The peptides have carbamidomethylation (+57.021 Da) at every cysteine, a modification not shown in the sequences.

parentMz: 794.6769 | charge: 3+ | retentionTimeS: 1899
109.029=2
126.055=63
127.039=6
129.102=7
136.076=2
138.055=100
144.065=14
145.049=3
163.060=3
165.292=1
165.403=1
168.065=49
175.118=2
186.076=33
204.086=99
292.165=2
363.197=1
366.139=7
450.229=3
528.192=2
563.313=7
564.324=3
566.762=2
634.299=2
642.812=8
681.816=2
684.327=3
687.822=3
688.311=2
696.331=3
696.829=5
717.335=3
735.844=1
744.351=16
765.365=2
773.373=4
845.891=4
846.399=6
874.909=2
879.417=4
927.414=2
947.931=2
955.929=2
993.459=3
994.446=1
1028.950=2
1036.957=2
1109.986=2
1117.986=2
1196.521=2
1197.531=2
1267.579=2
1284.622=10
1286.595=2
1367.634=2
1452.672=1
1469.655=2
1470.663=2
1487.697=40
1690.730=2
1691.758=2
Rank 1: YKN[+1095.3966]NSDISSTR selected as M+2, strong
Modified residues: an N-glycan of composition HexNAc3Hex3 on N3; Calculated monoisotopic mass: 2379.0072 Da; Protein match: Immunoglobulin heavy constant mu (IGHM, P01871); Species: Homo sapiens
Identified fragments: 175.118 y1 | 363.197 y3 | 450.229 y4 | 563.313 y5 | 765.365 y7 | 879.417 y8 | 993.459 y9 | 292.165 b2 | 138.055 ox HexNAc fragment | 144.065 ox HexNAc fragment | 168.065 ox HexNAc-2H2O | 186.076 ox HexNAc-H2O | 204.086 ox HexNAc | 366.139 ox HexHexNAc | 528.192 ox Hex2HexNAc | 642.812 Y0²⁺ | 744.351 Y1²⁺ | 845.891 Y2²⁺ | 1284.622 Y0 | 1487.697 Y1 | 136.076 imm(Y) | 846.399 Y2²⁺ iso1

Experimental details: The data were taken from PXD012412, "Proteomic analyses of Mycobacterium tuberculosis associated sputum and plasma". The study's record names Mycobacterium tuberculosis and Homo sapiens. Sample conditions: extract: FASP tryptic digest. Proteolysis was carried out with trypsin. Fragmentation was carried out by HCD, with Q Exactive as the instrument.